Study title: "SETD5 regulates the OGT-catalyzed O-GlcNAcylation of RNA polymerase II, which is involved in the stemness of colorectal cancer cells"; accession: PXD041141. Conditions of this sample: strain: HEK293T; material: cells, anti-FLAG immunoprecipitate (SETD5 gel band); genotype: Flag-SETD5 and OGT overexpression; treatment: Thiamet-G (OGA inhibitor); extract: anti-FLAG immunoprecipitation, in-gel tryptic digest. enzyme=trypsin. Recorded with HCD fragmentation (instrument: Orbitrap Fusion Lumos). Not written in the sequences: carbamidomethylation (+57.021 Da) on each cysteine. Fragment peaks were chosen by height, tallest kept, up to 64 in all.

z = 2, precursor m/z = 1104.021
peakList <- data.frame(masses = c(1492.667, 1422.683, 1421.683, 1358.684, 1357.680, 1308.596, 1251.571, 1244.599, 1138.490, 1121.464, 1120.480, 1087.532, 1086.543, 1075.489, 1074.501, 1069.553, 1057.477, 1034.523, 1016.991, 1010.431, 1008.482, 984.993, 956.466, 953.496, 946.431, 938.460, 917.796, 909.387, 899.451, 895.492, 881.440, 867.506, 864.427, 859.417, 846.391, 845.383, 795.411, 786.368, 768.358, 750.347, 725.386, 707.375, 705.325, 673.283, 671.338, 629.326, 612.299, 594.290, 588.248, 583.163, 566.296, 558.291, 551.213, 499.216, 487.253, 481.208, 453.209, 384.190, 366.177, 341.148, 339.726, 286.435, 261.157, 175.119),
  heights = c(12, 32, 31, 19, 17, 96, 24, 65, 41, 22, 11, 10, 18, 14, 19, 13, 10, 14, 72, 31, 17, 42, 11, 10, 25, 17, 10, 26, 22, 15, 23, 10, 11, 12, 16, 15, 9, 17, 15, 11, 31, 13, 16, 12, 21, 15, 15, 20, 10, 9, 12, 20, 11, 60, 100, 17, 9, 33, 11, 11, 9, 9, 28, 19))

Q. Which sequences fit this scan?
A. SSPGTQDLLGIQTGM[+15.9949]M[+15.9949]APENK (near certain, 99%)

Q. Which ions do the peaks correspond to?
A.
y(2)+	261.157
y(4)+	487.253
y(5)+	558.291
y(6)+	705.325
y(8)+	909.387
y(9)+	1010.431
y(10)+	1138.490
y(11)+	1251.571
y(12)+	1308.596
y(13)+	1421.683
y(19)++	1016.991
b(7)+	673.283
b(8)+	786.368
b(9)+	899.451
b(10)+	956.466
b(11)+	1069.553
y(8)-CH4SO+	845.383
y(9)-CH4SO+	946.431
y(10)-H2O+	1120.480
y(10)-NH3+	1121.464
y(12)-CH4SO+	1244.599
y(13)-CH4SO+	1357.680
y(19)-CH4SO++	984.993
y(19)-NH3++	1008.482
b(8)-H2O+	768.358
b(9)-H2O+	881.440
b(10)-H2O+	938.460
internal PEN	341.148
internal PGTQ	384.190
internal PGTQD	499.216
internal PGTQDL	612.299
y(13)-CH4SO+ 13C	1358.684
y(13)+ 13C	1422.683

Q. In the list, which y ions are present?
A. y2, y4, y5, y6, y8, y9, y10, y11, y12, y13 and y19.

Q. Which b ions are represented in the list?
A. b7, b8, b9, b10 and b11.

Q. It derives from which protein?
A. Centrosomal protein of 170 kDa (CEP170, Q5SW79), residues 312 to 332.

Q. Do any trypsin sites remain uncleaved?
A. No, none.